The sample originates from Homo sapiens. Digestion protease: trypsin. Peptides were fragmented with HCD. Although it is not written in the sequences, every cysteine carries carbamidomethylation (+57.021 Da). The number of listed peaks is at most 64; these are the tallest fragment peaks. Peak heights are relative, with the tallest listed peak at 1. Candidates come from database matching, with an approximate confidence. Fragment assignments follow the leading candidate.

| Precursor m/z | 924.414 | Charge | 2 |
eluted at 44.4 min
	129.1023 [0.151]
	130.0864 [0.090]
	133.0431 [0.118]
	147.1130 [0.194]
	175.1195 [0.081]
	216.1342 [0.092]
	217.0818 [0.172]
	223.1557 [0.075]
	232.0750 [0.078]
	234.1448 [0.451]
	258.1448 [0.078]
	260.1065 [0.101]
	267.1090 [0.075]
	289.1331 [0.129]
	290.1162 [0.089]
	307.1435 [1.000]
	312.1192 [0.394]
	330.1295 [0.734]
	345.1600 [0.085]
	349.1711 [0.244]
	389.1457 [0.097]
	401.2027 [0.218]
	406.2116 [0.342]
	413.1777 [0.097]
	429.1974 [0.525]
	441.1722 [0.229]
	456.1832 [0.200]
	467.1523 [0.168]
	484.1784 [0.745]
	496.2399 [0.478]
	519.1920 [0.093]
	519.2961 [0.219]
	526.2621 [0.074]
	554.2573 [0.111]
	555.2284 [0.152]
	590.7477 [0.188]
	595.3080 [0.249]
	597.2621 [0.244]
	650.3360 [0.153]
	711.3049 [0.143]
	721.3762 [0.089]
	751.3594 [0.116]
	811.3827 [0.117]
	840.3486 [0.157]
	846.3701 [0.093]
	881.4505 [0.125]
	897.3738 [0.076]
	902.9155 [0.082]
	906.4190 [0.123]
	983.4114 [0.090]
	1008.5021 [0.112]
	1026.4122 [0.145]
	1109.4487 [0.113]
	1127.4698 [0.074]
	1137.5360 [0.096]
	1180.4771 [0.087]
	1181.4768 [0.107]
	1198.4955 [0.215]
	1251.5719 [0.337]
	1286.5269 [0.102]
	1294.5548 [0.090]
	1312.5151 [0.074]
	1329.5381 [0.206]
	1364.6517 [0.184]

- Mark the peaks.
  129.10: y1-H2O; 130.09: y1-NH3; 133.04: immonium C(cam); 147.11: y1; 217.08: internal-SE; 260.11: internal-VC; 267.11: internal-EH; 289.13: y2-H2O; 290.12: y2-NH3; 307.14: y2; 406.21: y3; 456.18: a4; 484.18: b4; 519.30: y4; 555.23: b10-H2O++; 590.75: b11-H2O++; 597.26: b5; 650.34: y5; 711.30: b6; 721.38: y6; 751.36: y13++; 840.35: b7; 897.37: b8; 1026.41: b9; 1109.45: b10-H2O; 1127.47: b10; 1137.54: y10; 1180.48: b11-H2O; 1181.48: b11-NH3; 1198.50: b11; 1251.57: y11; 1312.52: b12-NH3; 1329.54: b12; 1364.65: y12

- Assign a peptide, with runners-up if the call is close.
  [+43.0058]-SSEHINEGETAMLVCK
How sure: almost certain

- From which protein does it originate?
  Basigin (BSG, P35613), residues 228 to 243.

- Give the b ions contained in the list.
  b4, b5, b6, b7, b8, b9, b10, b11 and b12.

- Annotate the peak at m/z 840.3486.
  The identity of the m/z 840.3486 peak is b7: the first 7 residues (SSEHINE), charge 1+.

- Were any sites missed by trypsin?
  Zero missed sites.